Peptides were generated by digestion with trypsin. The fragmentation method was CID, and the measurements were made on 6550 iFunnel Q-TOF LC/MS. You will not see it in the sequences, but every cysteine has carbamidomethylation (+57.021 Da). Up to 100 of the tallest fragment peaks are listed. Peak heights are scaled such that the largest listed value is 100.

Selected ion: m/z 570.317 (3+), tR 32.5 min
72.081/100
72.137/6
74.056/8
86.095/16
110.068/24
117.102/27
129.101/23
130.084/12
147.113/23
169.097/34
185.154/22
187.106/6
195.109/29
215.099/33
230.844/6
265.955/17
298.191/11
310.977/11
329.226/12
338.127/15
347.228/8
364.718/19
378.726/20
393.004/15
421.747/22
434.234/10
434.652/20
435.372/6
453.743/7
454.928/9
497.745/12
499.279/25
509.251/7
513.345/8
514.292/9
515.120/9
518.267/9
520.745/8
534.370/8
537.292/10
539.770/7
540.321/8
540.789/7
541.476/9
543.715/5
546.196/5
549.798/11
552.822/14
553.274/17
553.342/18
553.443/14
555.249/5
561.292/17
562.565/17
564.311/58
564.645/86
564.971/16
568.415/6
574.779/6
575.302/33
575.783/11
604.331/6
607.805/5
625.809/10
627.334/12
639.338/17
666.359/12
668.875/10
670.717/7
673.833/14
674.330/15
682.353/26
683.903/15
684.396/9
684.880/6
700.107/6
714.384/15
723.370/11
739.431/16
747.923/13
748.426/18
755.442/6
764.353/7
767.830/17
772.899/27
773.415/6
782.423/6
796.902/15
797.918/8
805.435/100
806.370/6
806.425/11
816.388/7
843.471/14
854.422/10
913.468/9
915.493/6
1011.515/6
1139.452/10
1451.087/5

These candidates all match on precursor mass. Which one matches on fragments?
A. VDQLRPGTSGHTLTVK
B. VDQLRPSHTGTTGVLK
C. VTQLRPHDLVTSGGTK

Select A (VDQLRPGTSGHTLTVK).

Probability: 99%
Peak assignments: 72.08 = immonium V, 86.10 = immonium L/I, 110.07 = immonium H, 129.10 = y1-H2O, 130.08 = y1-NH3, 147.11 = y1, 187.11 = a2, 215.10 = b2, 347.23 = y3, 421.75 = y8²⁺, 434.23 = b8²⁺, 497.75 = b10-NH3²⁺, 537.29 = y15³⁺, 540.79 = y11-NH3²⁺, 564.31 = precursor-H2O³⁺, 564.65 = precursor-NH3³⁺, 683.90 = y13²⁺, 723.37 = b14-H2O²⁺, 747.92 = y14²⁺, 748.43 = y14²⁺ 13C, 755.44 = y7, 772.90 = b15-H2O²⁺, 773.42 = b15-NH3²⁺, 805.44 = y15²⁺, 1011.52 = b10